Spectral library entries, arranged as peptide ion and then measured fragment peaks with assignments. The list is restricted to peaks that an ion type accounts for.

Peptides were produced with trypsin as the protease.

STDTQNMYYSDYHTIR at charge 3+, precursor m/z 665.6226
mass = 136.076 | rel_int = 100 | label = imm(Y)
mass = 161.092 | rel_int = 36 | label = a2
mass = 171.076 | rel_int = 36 | label = b2-H2O
mass = 175.119 | rel_int = 39 | label = y1
mass = 189.087 | rel_int = 36 | label = b2
mass = 199.071 | rel_int = 11 | label = int TD-H2O
mass = 212.103 | rel_int = 5 | label = int TQ-H2O
mass = 217.082 | rel_int = 20 | label = int TD
mass = 218.097 | rel_int = 13 | label = int NM-CO
mass = 230.113 | rel_int = 12 | label = int TQ
mass = 239.113 | rel_int = 5 | label = int HT
mass = 243.110 | rel_int = 9 | label = int QN
mass = 246.090 | rel_int = 11 | label = int NM
mass = 263.658 | rel_int = 7 | label = y4++
mass = 267.115 | rel_int = 12 | label = int MY-CO
mass = 286.103 | rel_int = 15 | label = b3-H2O
mass = 288.203 | rel_int = 9 | label = y2
mass = 295.111 | rel_int = 5 | label = int MY
mass = 304.114 | rel_int = 4 | label = b3
mass = 344.158 | rel_int = 8 | label = int TQN
mass = 345.190 | rel_int = 7 | label = y5++
mass = 374.148 | rel_int = 5 | label = int QNM
mass = 387.151 | rel_int = 5 | label = b4-H2O
mass = 389.250 | rel_int = 20 | label = y3
mass = 402.704 | rel_int = 4 | label = y6++
mass = 405.163 | rel_int = 6 | label = b4
mass = 409.152 | rel_int = 10 | label = int NMY
mass = 446.222 | rel_int = 8 | label = y7++
mass = 459.182 | rel_int = 6 | label = int DTQN
mass = 526.310 | rel_int = 20 | label = y4
mass = 527.748 | rel_int = 12 | label = y8++
mass = 609.284 | rel_int = 6 | label = y9++
mass = 689.372 | rel_int = 43 | label = y5
mass = 804.405 | rel_int = 16 | label = y6
mass = 891.429 | rel_int = 53 | label = y7
mass = 1036.483 | rel_int = 5 | label = y8-H2O
mass = 1054.492 | rel_int = 56 | label = y8
mass = 1217.556 | rel_int = 33 | label = y9
mass = 1348.584 | rel_int = 8 | label = y10
mass = 1462.639 | rel_int = 9 | label = y11
ID confidence: 99%

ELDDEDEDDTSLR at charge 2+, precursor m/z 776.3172
mass = 175.119 | rel_int = 27 | label = y1
mass = 201.124 | rel_int = 4 | label = int SL
mass = 203.067 | rel_int = 10 | label = int DD-CO
mass = 215.139 | rel_int = 100 | label = a2
mass = 217.082 | rel_int = 6 | label = int DT
mass = 225.123 | rel_int = 39 | label = b2-H2O
mass = 227.067 | rel_int = 6 | label = int DE-H2O
mass = 229.118 | rel_int = 5 | label = int LD
mass = 231.062 | rel_int = 28 | label = int DD
mass = 243.134 | rel_int = 10 | label = b2
mass = 245.077 | rel_int = 18 | label = int DE
mass = 271.176 | rel_int = 3 | label = y2-NH3
mass = 288.204 | rel_int = 10 | label = y2
mass = 340.150 | rel_int = 26 | label = b3-H2O
mass = 342.093 | rel_int = 8 | label = int DDE-H2O
mass = 344.146 | rel_int = 3 | label = int LDD
mass = 358.208 | rel_int = 3 | label = y3-NH3
mass = 360.103 | rel_int = 14 | label = int DDE
mass = 375.235 | rel_int = 17 | label = y3
mass = 455.177 | rel_int = 17 | label = b4-H2O
mass = 459.254 | rel_int = 4 | label = y4-NH3
mass = 475.129 | rel_int = 4 | label = int DDED
mass = 476.283 | rel_int = 46 | label = y4
mass = 591.310 | rel_int = 38 | label = y5
mass = 706.338 | rel_int = 35 | label = y6
mass = 817.371 | rel_int = 15 | label = y7-H2O
mass = 835.382 | rel_int = 39 | label = y7
mass = 933.384 | rel_int = 4 | label = y8-NH3
mass = 950.405 | rel_int = 57 | label = y8
mass = 1061.447 | rel_int = 15 | label = y9-H2O
mass = 1079.444 | rel_int = 25 | label = y9
mass = 1194.477 | rel_int = 25 | label = y10
mass = 1292.476 | rel_int = 6 | label = y11-NH3
mass = 1309.502 | rel_int = 44 | label = y11
ID confidence: 99%